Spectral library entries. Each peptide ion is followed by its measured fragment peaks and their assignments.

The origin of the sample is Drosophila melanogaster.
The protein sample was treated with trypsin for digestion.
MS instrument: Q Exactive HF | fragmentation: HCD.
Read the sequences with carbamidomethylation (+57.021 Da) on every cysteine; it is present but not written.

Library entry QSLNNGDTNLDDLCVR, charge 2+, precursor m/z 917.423
126.178 17
126.190 12
126.217 16
129.103 11
151.170 11
154.212 14
171.076 11
171.113 11
175.119 78 y1
198.087 12 b2-H2O
205.064 40
216.098 21 b2
228.135 17 internal LN
248.106 14
274.158 13
274.192 18 y2
276.101 71
288.204 16
297.075 11
302.769 19
311.172 18 b3-H2O
428.283 17
434.222 43 y3
443.231 11 b4
515.331 11
540.258 13
546.291 16
547.303 78 y4
616.172 11
662.326 77 y5
663.341 16
695.248 15
760.195 21
777.356 64 y6
788.408 15
797.396 16
842.522 14
890.438 51 y7
899.448 100
899.908 20
903.451 17
908.423 53 precursor-H2O++
926.419 14
1004.468 44 y8
1074.537 13
1105.526 85 y9
1129.601 20
1174.583 19
1220.547 14 y10
1234.581 25
1273.654 17
1277.577 61 y11
1344.685 22
1391.616 57 y12
1392.572 16
1443.747 46
1488.674 15
1506.675 20
1618.741 18 y14
Reliability: 99%

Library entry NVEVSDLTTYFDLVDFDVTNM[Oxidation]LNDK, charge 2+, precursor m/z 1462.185
201.123 5 internal VT
214.097 5
214.119 75 b2
229.119 14 internal VE
262.139 5 y2
298.139 5 internal EVS-H2O
316.151 10 internal EVS
325.151 7 b3-H2O
326.134 6 b3-NH3
328.186 6 internal VEV
343.161 100 b3
356.183 4
376.184 28 y3
395.152 5
399.188 5
413.167 15
413.497 5
425.205 4 b4-NH3
431.177 18 internal EVSD
442.230 41 b4
482.224 6
489.268 22 y4
512.237 5 b5-NH3
516.266 5
526.258 5
529.261 17 b5
530.250 4
544.260 7
572.299 17
590.270 6
609.276 6
626.291 13
627.287 16
636.303 25 y5
641.281 7
644.292 28 b6
658.306 6
663.303 6
686.344 16 y6-CH4SO
705.309 6 y12-NH3++
710.329 6
712.355 4
723.330 6
729.377 5 a7
739.363 15 b7-H2O
740.347 19 b7-NH3
750.341 28 y6
757.374 34 b7
759.837 4
787.396 35 y7-CH4SO
788.387 6
807.371 5
834.376 5 y7-NH3
840.412 20 b8-H2O
841.396 7 b8-NH3
851.395 52 y7
858.420 13 b8
886.468 23 y8-CH4SO
891.421 6
905.434 5
923.442 14
941.454 14 b9-H2O
950.464 33 y8
959.464 5 b9
1001.486 21 y9-CH4SO
1065.487 32 y9
1087.503 5
1104.513 14 b10-H2O
1148.553 22 y10-CH4SO
1212.555 39 y10
1263.588 46 y11-CH4SO
1269.613 5 b11
1310.573 5 y11-NH3
1327.583 86 y11
1362.666 25
1426.654 31 y12
1475.739 13 y13-CH4SO
1476.721 6
1539.728 28 y13
1573.744 6
1590.753 18
1654.768 29 y14
1720.822 4
1737.838 33 y15-CH4SO
1739.785 6
1784.801 6 y15-NH3
1801.840 51 y15
1802.819 32
1900.894 16 y16-CH4SO
1964.894 28 y16
1966.875 11
2001.927 14
2065.917 19 y17
2067.919 11
2102.963 14
2103.999 7
2166.954 17 y18
2169.009 6
2281.013 5
2483.134 5
Reliability: 99%

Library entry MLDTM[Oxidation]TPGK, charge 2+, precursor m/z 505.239
70.066 21 imm. P
72.082 10
74.061 2 imm. T
84.045 7
84.082 13 imm. K-NH3
86.097 71 imm. L/I
87.762 2
95.700 1
101.071 7
102.055 6
102.092 3
104.053 47 imm. M
108.786 1
110.072 11
117.696 1
119.130 2
120.081 22
127.050 3
129.066 3
129.103 29 y1-H2O
130.087 17 y1-NH3
136.076 10
143.117 2
147.113 47 y1
154.320 1
155.045 2
172.072 9
172.116 28
173.129 3
175.119 16
183.150 2
199.071 2 internal DT-H2O
201.087 12
201.123 3
204.135 3 y2
211.145 3
217.082 7 internal DT
217.137 100 a2
219.326 28
240.099 2
240.442 2
241.080 2
242.186 4
244.094 1
245.078 28
245.131 34 b2
246.131 4 b2 13C
249.094 2
249.158 2
260.197 49
267.108 2
270.155 3
273.133 3
274.382 2
283.176 3 y3-H2O
284.088 3
299.064 2
301.126 7
301.187 42 y3
302.760 2
338.143 2
340.202 2
351.428 2
357.250 28
358.167 2
358.212 11
371.230 2
376.223 3
402.235 6 y4
403.161 2
447.153 2
453.209 4
461.249 13
466.244 2
467.350 25
474.234 2
486.309 7
488.237 2
531.095 2
533.249 3
549.274 6 y5
551.257 13
560.315 14
586.322 3 y6-CH4SO
650.319 8 y6
664.343 4
701.348 17 y7-CH4SO
707.380 7
734.605 2
747.337 6 y7-H2O
765.346 25 y7
814.430 3 y8-CH4SO
878.430 6 y8
Reliability: 99%

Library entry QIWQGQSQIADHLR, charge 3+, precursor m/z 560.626
120.081 36
129.067 29
129.102 5
130.066 15
130.087 4
132.081 13
136.076 20
147.113 5
159.092 100 imm. W
167.081 8
169.061 10
169.134 14
170.060 32
171.150 5
173.130 5
175.119 37 y1
186.088 20
187.087 24
187.145 27
196.144 26
197.129 45
204.114 15
209.092 5
214.155 55 a2
216.098 15
217.134 22
224.139 16 b2-H2O
226.119 18
242.150 13 b2
243.147 4
245.129 16
249.097 12
249.123 6
251.151 12
255.146 6
272.172 34
277.119 11
280.167 6
288.204 6 y2
297.120 14
298.117 24
306.167 5 y5++
315.146 17
355.177 14
362.182 10
363.176 6
373.185 5
374.745 39
385.257 26
411.205 12 b3-NH3
418.230 6 y7-NH3++
424.337 11
425.263 71 y3
429.769 19
430.266 27
443.769 17
461.250 4 y8-H2O++
469.784 11
470.258 5 y8++
480.751 5
482.252 4
487.301 65
498.341 50
510.251 5
525.773 4 y9-NH3++
538.279 16 b4-H2O
540.287 38 y4
562.796 12 y10++
563.288 20
594.304 5 y5-NH3
595.306 10 b5-H2O
611.326 92 y5
611.428 59
617.819 13 y11-H2O++
618.311 25 y11-NH3++
623.331 10
694.328 26
711.354 5 y12-NH3++
719.872 4 y12++
723.365 17 b6-H2O
724.412 52 y6
748.484 93
793.387 15
810.384 5 b7-H2O
835.446 13 y7-NH3
852.468 20 y7
853.459 4
859.520 12
876.544 55
892.458 5
896.487 9
921.464 5
922.464 5 y8-NH3
938.448 10 b8-H2O
939.501 39 y8
960.489 5
961.501 5
973.598 10
1124.589 31 y10
1697.291 18
Reliability: 99%

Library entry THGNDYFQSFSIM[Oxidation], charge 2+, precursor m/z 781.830
110.071 13 imm. H
113.943 2
120.081 48 imm. F
129.102 10
130.086 3
136.076 14 imm. Y
143.118 2
147.113 10
149.027 5
155.081 6
166.053 100 y1
169.097 5
173.129 4 internal SI-CO
185.165 3
186.123 10
189.088 3
201.122 4 internal SI
207.112 4 internal SF-CO
213.086 3
214.118 3
215.139 5 y2-CH4SO
222.087 3
226.118 6
235.106 5 internal SF
239.113 6 b2
244.165 3
274.360 5
276.133 4 internal FQ
279.137 31 y2
302.758 10
304.130 18 internal SFS-H2O
322.138 5 internal SFS
325.186 6
366.166 10 y3
384.226 5
389.215 3
410.175 3 b4
417.210 3
417.821 4
417.883 4
429.178 3
516.712 3 b9-H2O++
525.206 5 b5
528.245 3
579.319 3
660.275 3 a6
670.257 3 b6-H2O
671.242 3 b6-NH3
672.252 3
672.877 4
688.265 25 b6
710.336 3
817.341 3
835.332 20 b7
920.492 3
921.487 5
963.396 23 b8
1020.551 5
1032.419 12 b9-H2O
1050.430 10 b9
1158.551 3
1179.484 4 b10-H2O
1197.493 5 b10
1266.513 20 b11-H2O
1284.528 3 b11
Reliability: 99%